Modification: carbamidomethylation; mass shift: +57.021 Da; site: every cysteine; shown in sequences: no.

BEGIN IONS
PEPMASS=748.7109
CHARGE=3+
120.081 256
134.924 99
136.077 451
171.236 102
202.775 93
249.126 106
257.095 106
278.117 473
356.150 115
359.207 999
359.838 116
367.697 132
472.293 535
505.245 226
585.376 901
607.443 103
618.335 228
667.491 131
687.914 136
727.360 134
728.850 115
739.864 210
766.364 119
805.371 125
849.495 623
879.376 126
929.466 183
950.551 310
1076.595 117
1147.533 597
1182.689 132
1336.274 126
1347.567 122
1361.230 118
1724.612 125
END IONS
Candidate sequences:
1) YNINLN[Deamidated]GIEDFTTYLLPSR	high, 90%
Monoisotopic mass: 2243.1110 Da
Explained intensity: 66%
Backbone bonds with an ion: 9 of 18
Stretches of unproven order: Y1-N2, I3-N4, N6-D10, T13-Y14, P17-R19
Fragment annotation:
ion	m/z
immonium F	120.081
immonium Y	136.077
int(FT)	249.126
b2	278.117
y3	359.207
y4	472.293
b4	505.245
y5	585.376
b5	618.335
y7	849.495
y8	950.551
b10	1147.533

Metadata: The analysed material came from Diplonema papillatum. The sample: strain: ATCC 50162; material: cells; medium: ocean salt medium with 1% horse serum and 0.04% yeast extract; time: late exponential phase. Proteins were digested with trypsin. Acquired on LTQ Orbitrap Elite. Processing: isotope clusters collapsed and converted to charge 1; other peaks left as measured.